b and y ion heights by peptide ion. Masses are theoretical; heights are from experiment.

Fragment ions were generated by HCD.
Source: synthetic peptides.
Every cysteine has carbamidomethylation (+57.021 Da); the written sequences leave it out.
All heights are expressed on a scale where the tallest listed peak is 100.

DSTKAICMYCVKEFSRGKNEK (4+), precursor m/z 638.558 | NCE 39
147.113	100	y1
203.066	10	b2
276.155	12	y2
483.262	8	y8++
503.246	15	b5
611.831	16	y10++
616.330	13	b6
661.365	24	y11++
741.380	9	y12++
776.361	10	b7
818.448	17	y7
822.912	8	y13++
888.432	9	y14++
965.516	17	y8
968.447	9	y15++
1094.559	15	y9
1222.654	8	y10

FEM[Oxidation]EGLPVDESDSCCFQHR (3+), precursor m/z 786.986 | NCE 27
175.119	4	y1
277.118	8	b2
312.178	3	y2
424.154	7	b3
440.236	2	y3
497.703	3	y7++
553.196	1	b4
587.305	2	y4
598.732	2	y9++
610.218	2	b5
663.254	4	y10++
720.767	12	y11++
723.302	5	b6
747.336	4	y5
770.301	3	y12++
818.828	100	y13++
875.370	8	y14++
903.880	20	y15++
907.366	3	y6
968.402	13	y16++
994.398	6	y7
1041.919	10	y17++
1106.441	1	y18++
1109.425	3	y8
1196.457	5	y9
1325.500	4	y10
1440.527	5	y11
1539.595	1	y12
1636.648	3	y13

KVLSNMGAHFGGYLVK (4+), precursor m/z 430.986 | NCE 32
147.113	100	y1
180.136	3	y3++
228.171	19	b2
246.181	52	y2
341.255	23	b3
359.265	22	y3
393.871	1	y11+++
428.287	15	b4
460.753	73	y8++
496.272	11	y9++
522.329	4	y4
524.782	79	y10++
542.330	25	b5
571.792	1	b11++
579.350	8	y5
590.303	14	y11++
636.372	46	y6
647.324	5	y12++
747.382	4	y14++
783.440	57	y7
920.499	7	y8
1048.557	2	y10

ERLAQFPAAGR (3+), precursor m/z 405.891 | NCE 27
175.119	4	y1
200.121	1	b3++
232.140	2	y2
235.640	1	b4++
236.137	44	y5++
286.151	3	b2
299.669	4	b5++
303.178	13	y3
309.672	2	y6++
373.203	1	b6++
373.701	1	y7++
374.215	30	y4
399.235	1	b3
470.272	13	b4
471.267	100	y5
598.331	62	b5
618.336	7	y6
745.399	17	b6
746.394	7	y7
913.489	1	b8

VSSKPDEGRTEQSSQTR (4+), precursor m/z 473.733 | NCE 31
187.108	2	b2
404.225	4	y3
491.257	3	y4
497.566	7	y13+++
540.264	8	y14+++
569.275	5	y15+++
575.284	5	y10++
578.289	2	y5
598.286	68	y16+++
639.805	9	y11++
697.319	4	y12++
745.845	100	y13++

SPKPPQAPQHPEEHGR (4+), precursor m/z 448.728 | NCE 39
157.097	14	b3++
175.119	15	y1
185.092	5	b2
232.140	9	y2
254.150	6	b5++
313.187	9	b3
318.179	2	b6++
362.672	27	y6++
369.199	22	y3
410.240	18	b4
431.202	15	y7++
461.557	4	y12+++
493.908	5	y13+++
498.242	21	y4
507.293	5	b5
543.757	14	y9++
579.276	7	y10++
627.284	19	y5
635.351	3	b6
691.832	7	y12++
724.337	100	y6
740.358	5	y13++
861.396	21	y7
989.455	3	y8
1086.508	9	y9
1157.545	2	y10

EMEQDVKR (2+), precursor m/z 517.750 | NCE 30
175.119	55	y1
261.090	7	b2
303.214	14	y2
387.709	11	y6++
453.229	9	y7++
517.309	100	y4
645.368	23	y5
774.410	26	y6

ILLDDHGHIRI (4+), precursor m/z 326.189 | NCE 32
132.102	5	y1
227.175	5	b2
269.677	4	y4++
288.203	27	y2
298.187	4	y5++
366.717	61	y6++
401.287	19	y3
424.230	25	y7++
481.744	52	y8++
538.346	26	y4
595.367	100	y5
732.426	15	y6
847.453	5	y7
962.480	6	y8

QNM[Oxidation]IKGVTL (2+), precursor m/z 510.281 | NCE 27
132.102	44	y1
233.150	100	y2
243.109	7	b2
389.231	3	y7++
389.239	3	y4
390.144	6	b3
394.210	3	b7++
444.734	15	b8++
446.252	2	y8++
503.228	7	b4
517.334	23	y5
630.419	16	y6
688.345	3	b6
777.454	14	y7
787.413	20	b7
888.461	7	b8
891.497	5	y8

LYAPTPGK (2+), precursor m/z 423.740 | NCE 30
147.113	41	y1
204.134	8	y2
250.147	5	y5++
277.155	48	b2
301.187	100	y3
348.192	6	b3
402.235	10	y4
499.287	44	y5
570.325	88	y6
733.388	26	y7

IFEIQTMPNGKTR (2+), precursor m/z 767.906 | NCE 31
175.119	10	y1
261.160	56	b2
276.167	6	y2
390.202	73	b3
404.262	2	y3
461.283	5	y4
503.286	12	b4
516.766	7	y9++
573.308	16	y10++
575.326	2	y5
631.345	4	b5
637.830	13	y11++
672.379	100	y6
711.364	11	y12++
732.393	2	b6
803.419	35	y7
904.467	69	y8
1032.526	74	y9
1145.609	25	y10
1274.652	24	y11
1421.721	4	y12